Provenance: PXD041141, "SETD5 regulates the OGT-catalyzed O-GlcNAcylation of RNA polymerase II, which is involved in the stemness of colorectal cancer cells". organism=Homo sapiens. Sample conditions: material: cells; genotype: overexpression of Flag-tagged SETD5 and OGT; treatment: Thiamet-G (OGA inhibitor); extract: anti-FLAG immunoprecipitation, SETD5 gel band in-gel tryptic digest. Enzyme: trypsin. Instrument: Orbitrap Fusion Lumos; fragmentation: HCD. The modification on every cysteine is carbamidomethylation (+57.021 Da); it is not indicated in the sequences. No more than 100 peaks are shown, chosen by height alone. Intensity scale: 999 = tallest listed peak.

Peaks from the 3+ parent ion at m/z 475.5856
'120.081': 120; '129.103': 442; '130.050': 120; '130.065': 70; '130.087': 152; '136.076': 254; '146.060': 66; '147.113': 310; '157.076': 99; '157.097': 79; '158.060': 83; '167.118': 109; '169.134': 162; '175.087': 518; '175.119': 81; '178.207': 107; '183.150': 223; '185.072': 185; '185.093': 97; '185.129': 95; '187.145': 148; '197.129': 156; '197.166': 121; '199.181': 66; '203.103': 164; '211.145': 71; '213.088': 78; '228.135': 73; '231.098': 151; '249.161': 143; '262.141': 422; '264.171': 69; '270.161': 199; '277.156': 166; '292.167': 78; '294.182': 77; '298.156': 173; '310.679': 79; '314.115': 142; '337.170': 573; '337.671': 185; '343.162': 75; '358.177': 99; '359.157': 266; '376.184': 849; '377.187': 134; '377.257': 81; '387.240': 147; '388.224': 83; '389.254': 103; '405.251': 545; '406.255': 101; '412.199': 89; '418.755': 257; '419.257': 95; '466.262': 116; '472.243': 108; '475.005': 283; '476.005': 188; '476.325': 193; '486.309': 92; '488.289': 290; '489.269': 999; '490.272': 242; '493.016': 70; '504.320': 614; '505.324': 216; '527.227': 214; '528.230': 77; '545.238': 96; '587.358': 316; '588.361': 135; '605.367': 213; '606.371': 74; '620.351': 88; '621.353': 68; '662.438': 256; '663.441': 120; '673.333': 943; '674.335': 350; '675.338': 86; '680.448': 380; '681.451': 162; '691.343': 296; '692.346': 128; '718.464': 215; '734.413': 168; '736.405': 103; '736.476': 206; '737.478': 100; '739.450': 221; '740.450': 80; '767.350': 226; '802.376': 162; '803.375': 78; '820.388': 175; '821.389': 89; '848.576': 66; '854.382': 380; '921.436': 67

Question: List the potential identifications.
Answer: KYLVTEW[Oxidation]LNDK, 90%

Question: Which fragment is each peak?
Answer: y4 = 489.269, y5-H2O = 673.333, y3 = 376.184, b4 = 504.320, y5-H2O^2 = 337.170, b3 = 405.251, y1-H2O = 129.103, y2 = 262.141, y5-H2O isotope = 674.335, b5-H2O = 587.358, y1 = 147.113, y5 = 691.343, y3-NH3 = 359.157, imm(Y) = 136.076, y4 isotope = 490.272, b4 isotope = 505.324, b5 = 605.367, a4 = 476.325, y5-H2O^2 isotope = 337.671, y6 = 820.388, b6 = 734.413, internal YL = 277.156, internal TE-CO = 203.103, y6-H2O = 802.376, y1-NH3 = 130.087, internal TE = 231.098, b3-H2O = 387.240, internal YL-CO = 249.161, b5-H2O isotope = 588.361, y3 isotope = 377.187, y5 isotope = 692.346, y4-NH3 = 472.243, b3 isotope = 406.255, y3-H2O = 358.177, internal W[Oxidation]LND = 545.238, b4-H2O = 486.309, y6 isotope = 821.389, y5-H2O 2nd isotope = 675.338, b3-NH3 = 388.224, a3 = 377.257, y6-H2O isotope = 803.375, internal TE-H2O = 213.088, b2 = 292.167, b5-H2O^2 = 294.182, internal LND = 343.162, b5 isotope = 606.371, internal LN = 228.135, a2 = 264.171, y7 = 921.436

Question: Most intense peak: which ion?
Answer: The peak at m/z 489.269 comes from y4, that is, the last 4 residues (LNDK), charge 1+.